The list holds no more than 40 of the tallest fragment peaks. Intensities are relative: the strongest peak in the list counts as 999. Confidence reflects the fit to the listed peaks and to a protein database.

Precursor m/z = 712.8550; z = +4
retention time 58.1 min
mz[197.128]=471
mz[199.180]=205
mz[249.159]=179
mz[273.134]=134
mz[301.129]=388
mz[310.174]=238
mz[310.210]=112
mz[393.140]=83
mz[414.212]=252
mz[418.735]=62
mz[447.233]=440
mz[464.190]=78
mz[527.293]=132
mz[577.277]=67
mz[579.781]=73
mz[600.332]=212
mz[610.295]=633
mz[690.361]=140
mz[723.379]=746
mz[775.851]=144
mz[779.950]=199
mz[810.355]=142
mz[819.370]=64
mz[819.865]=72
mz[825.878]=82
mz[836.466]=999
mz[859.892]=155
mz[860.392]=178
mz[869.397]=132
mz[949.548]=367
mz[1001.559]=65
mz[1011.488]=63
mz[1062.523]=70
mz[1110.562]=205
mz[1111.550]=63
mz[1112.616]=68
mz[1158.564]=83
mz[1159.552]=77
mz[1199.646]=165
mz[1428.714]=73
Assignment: VPVLESHYGQFYGGDSYIILYHYK
Estimated confidence: very likely
Other contenders: nothing close
Modified residues: none | Chemical formula: C137H190N30O37 | Precursor error: +0.0 ppm | Cleavages seen: 11 of 23 | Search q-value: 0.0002 | Measured neutral mass: 2847.391 Da | Residues whose order the peaks leave open: V1-P2, V3-Q10, F11-Y12, G13-D15, Y23-K24
Peak annotations: [(197.128, "b2"), (273.134, "HY-CO internal"), (301.129, "HY internal"), (310.174, "y2"), (310.210, "PVL internal"), (393.140, "YGGD internal"), (414.212, "LYH internal"), (418.735, "y6++"), (447.233, "y3"), (464.190, "YHY internal"), (527.293, "ILYH internal"), (577.277, "LYHY internal"), (600.332, "y9++"), (610.295, "y4"), (723.379, "y5"), (836.466, "y6"), (859.892, "b16-H2O++"), (860.392, "b16-NH3++"), (949.548, "y7"), (1110.562, "b10"), (1111.550, "b20-NH3++"), (1112.616, "y8"), (1199.646, "y9"), (1428.714, "y12")]

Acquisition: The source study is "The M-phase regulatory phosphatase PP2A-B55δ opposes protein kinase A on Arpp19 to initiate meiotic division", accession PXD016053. The sample originates from Xenopus laevis. Cleaved with trypsin. The instrument was Q Exactive Plus.